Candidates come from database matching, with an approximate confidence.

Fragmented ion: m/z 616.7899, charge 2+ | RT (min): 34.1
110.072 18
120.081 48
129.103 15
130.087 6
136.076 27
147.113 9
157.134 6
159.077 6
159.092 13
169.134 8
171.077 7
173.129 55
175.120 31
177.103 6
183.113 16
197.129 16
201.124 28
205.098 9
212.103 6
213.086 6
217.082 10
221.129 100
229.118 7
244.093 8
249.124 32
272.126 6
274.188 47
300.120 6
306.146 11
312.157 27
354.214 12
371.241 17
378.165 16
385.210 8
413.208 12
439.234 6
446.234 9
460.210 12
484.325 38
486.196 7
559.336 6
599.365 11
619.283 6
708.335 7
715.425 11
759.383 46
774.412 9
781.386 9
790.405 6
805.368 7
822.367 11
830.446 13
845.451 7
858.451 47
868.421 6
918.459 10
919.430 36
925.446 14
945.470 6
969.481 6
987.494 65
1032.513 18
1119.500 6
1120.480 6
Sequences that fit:
- IANEWEEWR - very likely, 90%
PTMs: none
Molecular formula: C56H77N15O17
Cleavages seen: 4 of 8
Protein match: EVI5-like protein (EVI5L, Q96CN4)
Species: Homo sapiens
Measured neutral mass: 1231.565 Da
Residues the ladder does not order: A2-E4, E6-W8
Ions assigned: 175.120 [y1], 159.092 [immonium W], 805.368 [y5], 619.283 [y4], 1119.500 [y8], 157.134 [a2]

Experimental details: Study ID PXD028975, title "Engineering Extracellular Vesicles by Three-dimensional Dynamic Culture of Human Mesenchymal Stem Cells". Sample organism: Homo sapiens. EVs isolated from conditioned medium by PEG precipitation and ultracentrifugation; proteins digested on S-trap micro columns, peptides split into 5 high-pH reversed-phase fractions, analysed by LC-MS/MS on Q Exactive HF. Sample details: strain: primary bone marrow mesenchymal stem cells; material: extracellular vesicles from conditioned medium; treatment: 3D dynamic aggregate culture; medium: alpha-MEM with 10% EV-depleted fetal bovine serum; extract: PEG precipitation, S-trap digest, high pH reversed-phase fractionation. The proteins had been digested by trypsin. MS instrument: Q Exactive HF.